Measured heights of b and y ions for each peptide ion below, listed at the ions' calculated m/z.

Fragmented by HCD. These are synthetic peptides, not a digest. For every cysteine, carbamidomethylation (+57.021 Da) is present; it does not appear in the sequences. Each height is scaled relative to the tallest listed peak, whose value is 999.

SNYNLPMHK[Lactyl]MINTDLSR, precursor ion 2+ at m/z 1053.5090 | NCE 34
175.1190		418 "y1"
202.0822		999 "b2"
262.1510		120 "y2"
365.1456		451 "b3"
375.2350		727 "y3"
479.1885		320 "b4"
490.2620		103 "y4"
591.3097		94 "y5"
592.2725		136 "b5"
643.8297		205 "y10(2+)"
689.3253		58 "b6"
705.3526		311 "y6"
757.8763		93 "y12(2+)"
818.4366		240 "y7"
949.4772		517 "y8"
957.4247		56 "b8"
1149.5933		446 "y9"
1157.5408		34 "b9"
1286.6521		325 "y10"
1401.6654		49 "b11"
1417.6926		97 "y11"
1514.7454		639 "y12"

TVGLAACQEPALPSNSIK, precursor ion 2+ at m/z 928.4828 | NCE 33
147.1128		189 "y1"
201.1234		83 "b2"
258.1448		45 "b3"
260.1969		40 "y2"
347.2289		51 "y3"
371.2289		999 "b4"
442.2660		270 "b5"
461.2718		63 "y4"
758.4407		204 "y7"

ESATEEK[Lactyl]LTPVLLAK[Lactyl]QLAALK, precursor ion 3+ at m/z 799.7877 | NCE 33
147.1128		511 "y1"
217.0819		78 "b2"
260.1969		258 "y2"
288.1190		49 "b3"
331.2340		416 "y3"
402.2711		370 "y4"
422.2686		151 "y7(2+)"
457.7871		50 "y8(2+)"
515.3552		255 "y5"
518.2093		81 "b5"
531.2535		54 "b9(2+)"
643.4138		346 "y6"
647.2519		56 "b6"
668.9318		61 "y12(2+)"
843.5298		559 "y7"
847.3680		211 "b7"
914.5670		999 "y8"
960.4520		185 "b8"
1027.6510		607 "y9"
1061.4998		265 "b9"
1140.7351		530 "y10"
1239.8035		131 "y11"
1257.6208		159 "b11"
1336.8562		467 "y12"
1437.9039		88 "y13"
1483.7891		102 "b13"
1550.9880		57 "y14"

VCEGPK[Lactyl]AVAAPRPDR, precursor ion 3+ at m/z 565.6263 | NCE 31
175.1190		312 "y1"
356.1985		35 "y6(2+)"
391.7170		119 "y7(2+)"
441.2512		49 "y8(2+)"
446.1704		73 "b4"
476.7698		197 "y9(2+)"
576.8278		73 "y10(2+)"
625.3542		199 "y11(2+)"
640.3525		13 "y5"
653.8649		999 "y12(2+)"
711.3896		29 "y6"
718.3862		698 "y13(2+)"
782.4268		14 "y7"
881.4952		2 "y8"
952.5323		16 "y9"

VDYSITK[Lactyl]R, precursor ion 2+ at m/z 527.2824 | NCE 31
175.1190		251 "y1"
215.1026		589 "b2"
295.1870		26 "y4(2+)"
375.2350		112 "y2"
378.1660		95 "b3"
420.2347		90 "y6(2+)"
440.2266		5 "b7(2+)"
465.1980		64 "b4"
476.2827		661 "y3"
477.7482		13 "y7(2+)"
578.2820		3 "b5"
589.3668		637 "y4"
676.3988		999 "y5"
679.3297		3 "b6"
839.4622		827 "y6"
954.4891		516 "y7"

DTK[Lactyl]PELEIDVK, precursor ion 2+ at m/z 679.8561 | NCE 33
147.1128		128 "y1"
217.0819		43 "b2"
246.1812		152 "y2"
361.2082		73 "y3"
417.1980		212 "b3"
471.7608		73 "y8(2+)"
474.2922		115 "y4"
557.2692		31 "b9(2+)"
571.8188		101 "y9(2+)"
603.3348		62 "y5"
716.4189		89 "y6"
845.4615		65 "y7"
942.5142		999 "y8"
1142.6304		36 "y9"

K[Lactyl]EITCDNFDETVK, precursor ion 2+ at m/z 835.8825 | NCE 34
147.1128		257 "y1"
330.1660		999 "b2"
347.2289		240 "y3"
443.2500		384 "b3"
476.2715		155 "y4"
591.2985		227 "y5"
738.3668		117 "y6"
852.4098		159 "y7"
967.4367		155 "y8"

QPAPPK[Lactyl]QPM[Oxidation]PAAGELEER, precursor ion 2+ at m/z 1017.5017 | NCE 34
175.1190		790 "y1"
226.1186		249 "b2"
297.1557		389 "b3"
304.1616		371 "y2"
433.2041		141 "y3"
491.2613		384 "b5"
546.2882		247 "y4"
732.3522		173 "y6"
803.3893		174 "y7"
819.4359		92 "b7"
869.4274		999 "y15(2+)"
971.4792		911 "y9"
1215.5674		970 "y11"
1343.6260		158 "y12"
1640.7948		178 "y14"
1737.8477		195 "y15"